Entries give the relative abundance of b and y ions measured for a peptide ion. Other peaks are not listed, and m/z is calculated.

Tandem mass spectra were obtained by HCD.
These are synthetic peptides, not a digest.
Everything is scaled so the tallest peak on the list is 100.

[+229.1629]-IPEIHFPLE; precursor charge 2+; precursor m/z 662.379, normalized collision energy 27
261.145 6 y2
343.254 13 b1
358.197 86 y3
410.250 67 b5^2
483.784 54 b6^2
505.266 29 y4
532.311 15 b7^2
569.350 17 b3
588.853 34 b8^2
642.325 5 y5
682.434 28 b4
755.409 7 y6
819.493 52 b5
966.561 100 b6
981.504 8 y8

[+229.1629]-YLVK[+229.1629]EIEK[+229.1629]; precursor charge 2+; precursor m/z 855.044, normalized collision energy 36
376.276 100 y1
393.234 68 b1
481.826 4 b4^2
505.318 46 y2
506.318 80 b2
546.347 20 b5^2
552.855 18 y5^2
602.389 17 y6^2
602.889 19 b6^2
605.386 55 b3
618.402 46 y3
658.931 43 y7^2
667.410 18 b7^2
747.445 49 y4
962.644 44 b4
1091.687 67 b5
1104.703 67 y5
1203.771 40 y6
1204.771 48 b6
1316.855 45 y7
1333.813 42 b7

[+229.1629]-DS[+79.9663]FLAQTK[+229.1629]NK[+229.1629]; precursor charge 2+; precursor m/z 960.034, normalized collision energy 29
345.197 100 b1
376.276 46 y1
490.319 32 y2
512.195 31 b2
538.845 6 y5^2
574.364 12 y6^2
704.440 32 y8^2
772.348 35 b4
787.939 62 y9^2
843.385 23 b5
847.577 24 y3
948.624 46 y4
971.444 16 b6
1076.683 36 y5
1147.720 66 y6
1260.804 23 y7
1407.872 41 y8
1543.792 7 b9
1574.871 23 y9

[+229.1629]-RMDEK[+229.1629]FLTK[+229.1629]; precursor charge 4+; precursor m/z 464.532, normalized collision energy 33
193.639 5 b1^2
239.165 2 y2^2
316.673 100 b3^2
369.242 2 y4^2
373.551 8 b5^3
376.276 33 y1
381.194 8 b4^2
386.271 4 b1
422.574 11 b6^3
460.269 30 b7^3
477.323 59 y2
493.951 4 b8^3
547.871 17 y5^2
590.407 15 y3
612.392 58 y6^2
633.357 5 b6^2
669.905 5 y7^2
735.426 3 y8^2
737.476 9 y4

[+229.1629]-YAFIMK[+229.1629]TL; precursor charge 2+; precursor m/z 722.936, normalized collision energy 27
393.234 73 b1
464.271 64 b2
590.407 24 y3
606.864 100 b6^2
611.339 47 b3
657.388 90 b7^2
721.448 51 y4
724.423 69 b4
834.532 40 y5
855.464 17 b5
981.600 35 y6
1052.638 51 y7

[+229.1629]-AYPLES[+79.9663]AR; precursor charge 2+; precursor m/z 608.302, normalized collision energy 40
175.119 100 y1
246.156 30 y2
301.207 82 b1
464.271 99 b2
561.323 15 b3
674.407 35 b4
803.450 9 b5

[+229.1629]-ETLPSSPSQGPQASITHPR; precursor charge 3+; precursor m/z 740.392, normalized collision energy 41
175.119 31 y1
272.172 37 y2
359.213 52 b1
409.231 9 y3
455.249 1 y8^2
460.260 100 b2
510.278 12 y4
573.345 73 b3
623.362 6 y5
670.397 7 b4
710.394 15 y6
757.429 13 b5
781.432 13 y7
844.461 9 b6
909.490 6 y8
1006.543 7 y9
1028.546 1 b8
1063.564 7 y10
1191.623 1 y11
1278.655 2 y12

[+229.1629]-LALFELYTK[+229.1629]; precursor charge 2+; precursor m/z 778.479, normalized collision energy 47
343.254 89 b1
376.276 29 y1
414.291 100 b2
477.323 24 y2
527.375 51 b3
640.387 16 y3
674.444 23 b4
753.471 6 y4
803.486 32 b5
882.513 2 y5
916.570 6 b6
1029.582 3 y6

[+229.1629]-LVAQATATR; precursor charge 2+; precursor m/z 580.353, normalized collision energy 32
175.119 45 y1
276.167 3 y2
343.254 65 b1
347.204 6 y3
442.323 41 b2
448.251 5 y4
513.360 27 b3
519.289 11 y5
641.418 49 b4
647.347 17 y6
712.456 45 b5
718.384 63 y7
813.503 39 b6
817.453 100 y8
884.540 30 b7
985.588 28 b8

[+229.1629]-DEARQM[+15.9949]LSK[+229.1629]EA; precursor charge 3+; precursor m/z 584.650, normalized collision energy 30
345.197 25 b1
351.193 25 b4^2
474.240 50 b2
639.856 100 y9^2
663.387 25 y4
767.427 25 b9^2

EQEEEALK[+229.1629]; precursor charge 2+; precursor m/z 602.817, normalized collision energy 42
258.108 15 b2
376.276 100 y1
387.151 4 b3
489.360 49 y2
560.397 41 y3
689.440 18 y4
818.482 7 y5
947.525 3 y6